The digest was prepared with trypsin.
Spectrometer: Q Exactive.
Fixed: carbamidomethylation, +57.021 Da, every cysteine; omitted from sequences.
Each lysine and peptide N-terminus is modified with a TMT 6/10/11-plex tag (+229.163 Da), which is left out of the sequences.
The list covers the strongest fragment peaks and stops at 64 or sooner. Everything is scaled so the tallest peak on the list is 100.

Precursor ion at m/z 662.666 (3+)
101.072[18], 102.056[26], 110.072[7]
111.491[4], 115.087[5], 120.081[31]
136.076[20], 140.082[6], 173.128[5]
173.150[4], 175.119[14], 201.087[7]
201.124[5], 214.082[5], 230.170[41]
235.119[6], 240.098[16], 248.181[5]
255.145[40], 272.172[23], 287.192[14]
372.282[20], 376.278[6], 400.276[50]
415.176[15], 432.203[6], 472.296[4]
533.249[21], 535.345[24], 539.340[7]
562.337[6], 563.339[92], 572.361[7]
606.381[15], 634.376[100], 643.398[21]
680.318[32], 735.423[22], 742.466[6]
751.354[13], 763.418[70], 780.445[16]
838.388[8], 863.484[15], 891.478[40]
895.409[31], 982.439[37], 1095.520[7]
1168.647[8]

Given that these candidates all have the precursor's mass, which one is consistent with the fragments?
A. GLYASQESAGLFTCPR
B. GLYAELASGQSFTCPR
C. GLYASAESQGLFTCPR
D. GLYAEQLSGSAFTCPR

Answer: D

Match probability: 99%
Assignments: 101.072: imm(Q), 102.056: imm(E), 120.081: imm(F), 136.076: imm(Y), 173.128: internal-LS-CO, 175.119: y1+, 201.087: internal-AE, 201.124: internal-LS, 230.170: intact tag, 255.145: y2-NH3+, 272.172: y2+, 287.192: b1+, 372.282: a2+, 400.276: b2+, 415.176: y3-NH3+, 432.203: y3+, 533.249: y4+, 535.345: a3+, 563.339: b3+, 606.381: a4+, 634.376: b4+, 680.318: y5+, 735.423: a5+, 751.354: y6+, 763.418: b5+, 838.388: y7+, 863.484: a6+, 891.478: b6+, 895.409: y8+, 982.439: y9+, 1095.520: y10+